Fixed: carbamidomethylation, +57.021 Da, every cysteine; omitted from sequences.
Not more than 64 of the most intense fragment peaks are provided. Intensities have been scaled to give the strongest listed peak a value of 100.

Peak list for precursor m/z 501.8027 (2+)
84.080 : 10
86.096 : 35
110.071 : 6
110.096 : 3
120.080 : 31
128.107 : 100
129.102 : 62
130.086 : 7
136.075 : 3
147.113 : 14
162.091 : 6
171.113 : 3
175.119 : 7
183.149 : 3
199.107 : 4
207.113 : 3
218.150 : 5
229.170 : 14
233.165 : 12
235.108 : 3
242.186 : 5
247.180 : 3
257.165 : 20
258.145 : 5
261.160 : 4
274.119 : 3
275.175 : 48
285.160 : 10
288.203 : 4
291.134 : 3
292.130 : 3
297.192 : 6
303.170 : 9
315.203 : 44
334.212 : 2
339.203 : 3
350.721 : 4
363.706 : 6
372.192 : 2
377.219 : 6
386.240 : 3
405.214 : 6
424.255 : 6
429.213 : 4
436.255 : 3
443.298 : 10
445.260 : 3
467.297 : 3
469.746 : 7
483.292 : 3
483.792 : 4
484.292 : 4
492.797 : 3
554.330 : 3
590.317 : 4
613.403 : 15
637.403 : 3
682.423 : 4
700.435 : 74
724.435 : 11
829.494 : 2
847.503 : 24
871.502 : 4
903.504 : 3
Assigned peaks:
a1	128.107
y7	700.435
y1-18	129.102
a2	275.175
y3	315.203
immonium L/I	86.096
immonium F	120.080
y8	847.503
y6	613.403
y1	147.113
b2-18	285.160
immonium K-17	84.080
y4	443.298
b2	303.170
y1-17	130.086
y3-18	297.192
y8^2	424.255
int(FSGL)	405.214
y2	218.150
int(LK)	242.186
int(SGL)	258.145
y7-18	682.423
y7^2	350.721
b4-18	429.213
int(FSG)	292.130
p-18^2	492.797
int(FS)	235.108
int(SGLK)	386.240
int(FS-28)	207.113
int(GL)	171.113
int(FSG-18)	274.119
y8-18	829.494
b3-18	372.192
Putative IDs: {"[Acetyl]-LFSGLKPAK": "probable, 85%", "another sequence or form": "outside chance, 15%"}
Elemental formula: C48H79N11O12; Calculated mass: 1001.5910 Da; Share of listed intensity explained: 78%; Cleavages seen: 7 of 8; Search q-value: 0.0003; Precursor neutral mass: 1001.591 Da

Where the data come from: Origin (species): Prevotella intermedia ATCC 25611 = DSM 20706. Sample conditions: strain: ATCC 25611; medium: brain-heart infusion and tryptic soy broth with hemin, vitamin K and cysteine; time: 24 h growth. Proteins were proteolysed with trypsin. Measurements were performed with Orbitrap Fusion Lumos as the instrument.